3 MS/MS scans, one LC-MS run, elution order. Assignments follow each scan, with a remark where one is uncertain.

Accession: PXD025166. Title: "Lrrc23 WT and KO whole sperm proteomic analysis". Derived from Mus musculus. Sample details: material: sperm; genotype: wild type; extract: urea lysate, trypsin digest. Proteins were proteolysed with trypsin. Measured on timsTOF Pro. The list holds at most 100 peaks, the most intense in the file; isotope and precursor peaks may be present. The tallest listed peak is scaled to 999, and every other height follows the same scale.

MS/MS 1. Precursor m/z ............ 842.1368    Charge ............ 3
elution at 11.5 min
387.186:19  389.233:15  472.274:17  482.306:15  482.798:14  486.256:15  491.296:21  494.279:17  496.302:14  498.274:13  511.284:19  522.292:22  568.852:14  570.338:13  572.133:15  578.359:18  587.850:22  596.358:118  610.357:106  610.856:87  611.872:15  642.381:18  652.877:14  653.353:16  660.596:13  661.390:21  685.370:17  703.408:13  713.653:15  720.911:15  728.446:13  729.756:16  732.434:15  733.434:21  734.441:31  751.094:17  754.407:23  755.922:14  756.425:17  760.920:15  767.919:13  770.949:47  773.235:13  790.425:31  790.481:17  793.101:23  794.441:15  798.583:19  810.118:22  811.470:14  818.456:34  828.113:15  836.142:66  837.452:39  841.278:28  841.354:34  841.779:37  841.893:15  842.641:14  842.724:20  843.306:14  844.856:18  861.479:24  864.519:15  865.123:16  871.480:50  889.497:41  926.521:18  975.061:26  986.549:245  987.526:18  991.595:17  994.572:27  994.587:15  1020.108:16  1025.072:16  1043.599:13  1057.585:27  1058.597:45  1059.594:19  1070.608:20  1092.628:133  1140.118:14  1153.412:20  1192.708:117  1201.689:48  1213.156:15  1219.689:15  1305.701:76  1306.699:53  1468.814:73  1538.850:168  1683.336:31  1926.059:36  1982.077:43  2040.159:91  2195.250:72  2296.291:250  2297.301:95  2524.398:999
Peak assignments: {"790.43": "y7", "889.50": "y8", "986.55": "y9", "1057.59": "y10", "1926.06": "y18", "2195.25": "y21", "2296.29": "y22", "1213.16": "y23++", "387.19": "b4", "486.26": "b5", "1538.85": "b15", "818.46": "b16++", "1025.07": "b20++", "1140.12": "b22++", "871.48": "y8-H2O", "760.92": "b15-H2O++", "836.14": "precursor-H2O+++", "2524.40": "precursor", "511.28": "int PVNVT", "2297.30": "y22 isotope"}
Candidates:
- VETGVLKPGM[Carbamidomethyl]VVTVAPVNVTTEVK (0.55)
- VETGVLK[Carbamidomethyl]PGMVVTVAPVNVTTEVK (0.10)
- [Carbamidomethyl]-VETGVLKPGMVVTVAPVNVTTEVK (0.05)
The fragments leave the site open.

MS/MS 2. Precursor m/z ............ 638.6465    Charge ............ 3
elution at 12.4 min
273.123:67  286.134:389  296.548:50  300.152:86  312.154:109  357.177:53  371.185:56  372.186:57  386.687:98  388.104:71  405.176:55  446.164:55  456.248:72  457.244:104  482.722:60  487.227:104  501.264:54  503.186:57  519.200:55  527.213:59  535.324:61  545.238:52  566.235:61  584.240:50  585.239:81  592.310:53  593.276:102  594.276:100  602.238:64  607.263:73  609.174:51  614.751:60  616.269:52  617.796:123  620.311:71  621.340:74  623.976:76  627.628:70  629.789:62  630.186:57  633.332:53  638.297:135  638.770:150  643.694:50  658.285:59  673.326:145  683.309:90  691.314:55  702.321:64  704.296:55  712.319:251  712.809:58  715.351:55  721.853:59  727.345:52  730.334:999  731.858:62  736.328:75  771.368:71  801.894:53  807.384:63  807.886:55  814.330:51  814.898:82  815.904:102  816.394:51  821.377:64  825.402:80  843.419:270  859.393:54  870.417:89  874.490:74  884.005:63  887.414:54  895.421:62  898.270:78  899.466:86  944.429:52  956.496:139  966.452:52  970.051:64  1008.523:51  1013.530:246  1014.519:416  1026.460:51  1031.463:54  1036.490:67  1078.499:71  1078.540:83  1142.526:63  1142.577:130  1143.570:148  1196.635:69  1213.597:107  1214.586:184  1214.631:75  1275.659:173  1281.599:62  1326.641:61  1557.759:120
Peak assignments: {"593.28": "y5", "730.33": "y6", "843.42": "y7", "956.50": "y8", "1013.53": "y9", "1142.58": "y10", "1213.60": "y11", "1557.76": "y14", "814.90": "y15++", "286.13": "b2", "357.18": "b3", "456.25": "b4", "712.32": "y6-H2O", "825.40": "y7-H2O", "1326.64": "y12-H2O", "870.42": "y16-H2O++", "683.31": "b6-H2O", "300.15": "int EAV"}
Candidates:
- [Carbamidomethyl]-VEAVNMAEGIIHDTETK (0.60)
- VE[Carbamidomethyl]AVNMAEGIIHDTETK (0.10)
The fragments leave the site open.

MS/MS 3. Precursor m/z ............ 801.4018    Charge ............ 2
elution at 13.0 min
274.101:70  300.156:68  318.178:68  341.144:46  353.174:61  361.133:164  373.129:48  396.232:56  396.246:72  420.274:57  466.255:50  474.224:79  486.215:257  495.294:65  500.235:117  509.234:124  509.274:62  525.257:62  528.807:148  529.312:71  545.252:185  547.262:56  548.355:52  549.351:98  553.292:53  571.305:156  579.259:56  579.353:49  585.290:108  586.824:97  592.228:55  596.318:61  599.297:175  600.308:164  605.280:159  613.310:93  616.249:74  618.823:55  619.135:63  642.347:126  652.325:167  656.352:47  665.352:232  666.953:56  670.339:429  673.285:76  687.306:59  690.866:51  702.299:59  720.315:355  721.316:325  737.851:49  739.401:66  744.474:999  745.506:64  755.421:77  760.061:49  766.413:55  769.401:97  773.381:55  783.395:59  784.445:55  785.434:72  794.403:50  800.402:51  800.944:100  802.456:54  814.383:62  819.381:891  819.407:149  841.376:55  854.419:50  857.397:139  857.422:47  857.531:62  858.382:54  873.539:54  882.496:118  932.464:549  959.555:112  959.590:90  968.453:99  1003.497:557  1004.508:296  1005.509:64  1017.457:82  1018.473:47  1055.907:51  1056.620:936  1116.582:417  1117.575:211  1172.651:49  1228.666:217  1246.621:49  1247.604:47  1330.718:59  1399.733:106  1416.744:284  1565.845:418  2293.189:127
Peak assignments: {"605.28": "y5", "720.32": "y6", "819.38": "y7", "932.46": "y8", "1003.50": "y9", "1116.58": "y10", "486.22": "b5", "599.30": "b6", "670.34": "b7", "882.50": "b9", "702.30": "y6-H2O", "652.33": "b7-H2O", "571.31": "a6", "642.35": "a7", "300.16": "int LAD", "721.32": "y6 isotope", "1004.51": "y9 isotope", "1005.51": "y9 2nd isotope"}
Candidates:
- GLADELALVDAD[Carbamidomethyl]TNK (0.25)
- GLADELALVDADTNK[Carbamidomethyl] (0.10)
The fragments leave the site open.